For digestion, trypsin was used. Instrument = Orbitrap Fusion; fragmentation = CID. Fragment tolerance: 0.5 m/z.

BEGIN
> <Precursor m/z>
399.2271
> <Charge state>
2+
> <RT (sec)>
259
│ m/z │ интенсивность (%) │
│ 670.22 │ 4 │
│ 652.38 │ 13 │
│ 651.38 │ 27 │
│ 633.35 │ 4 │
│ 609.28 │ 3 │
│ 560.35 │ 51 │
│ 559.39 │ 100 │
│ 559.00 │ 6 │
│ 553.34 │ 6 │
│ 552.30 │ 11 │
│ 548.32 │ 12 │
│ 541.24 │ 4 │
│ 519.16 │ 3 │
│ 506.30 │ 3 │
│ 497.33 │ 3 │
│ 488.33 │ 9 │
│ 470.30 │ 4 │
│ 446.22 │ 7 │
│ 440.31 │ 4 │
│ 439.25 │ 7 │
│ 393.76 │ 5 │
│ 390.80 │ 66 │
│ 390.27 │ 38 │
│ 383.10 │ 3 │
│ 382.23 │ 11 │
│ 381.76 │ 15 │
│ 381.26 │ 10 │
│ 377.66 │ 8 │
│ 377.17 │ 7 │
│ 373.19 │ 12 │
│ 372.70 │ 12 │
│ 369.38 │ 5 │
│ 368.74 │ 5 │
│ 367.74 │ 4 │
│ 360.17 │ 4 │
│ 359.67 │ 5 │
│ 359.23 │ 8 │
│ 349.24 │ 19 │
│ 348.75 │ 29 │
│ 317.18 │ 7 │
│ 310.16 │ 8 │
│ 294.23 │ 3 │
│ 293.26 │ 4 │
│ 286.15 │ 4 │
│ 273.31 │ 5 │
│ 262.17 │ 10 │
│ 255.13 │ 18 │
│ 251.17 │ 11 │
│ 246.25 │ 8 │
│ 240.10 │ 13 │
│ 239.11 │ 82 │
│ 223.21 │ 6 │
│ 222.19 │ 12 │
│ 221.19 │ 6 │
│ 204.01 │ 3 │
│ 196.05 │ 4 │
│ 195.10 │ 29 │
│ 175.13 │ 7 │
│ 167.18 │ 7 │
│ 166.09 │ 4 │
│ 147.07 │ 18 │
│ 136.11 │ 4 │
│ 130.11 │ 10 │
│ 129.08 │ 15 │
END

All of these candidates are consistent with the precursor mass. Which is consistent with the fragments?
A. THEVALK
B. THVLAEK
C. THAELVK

THAELVK (C). Ion types: b and y; matched: 6 for A, 5 for B and 11 for C.

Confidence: 99%
Identified fragments: 147.07 = y1, 246.25 = y2, 359.23 = y3, 488.33 = y4, 559.39 = y5, 348.75 = y6^2+, 239.11 = b2, 310.16 = b3, 439.25 = b4, 552.30 = b5, 651.38 = b6, 129.08 = y1-H2O, 470.30 = y4-H2O, 221.19 = b2-H2O, 633.35 = b6-H2O, 390.27 = precursor-H2O^2+, 652.38 = b6 13C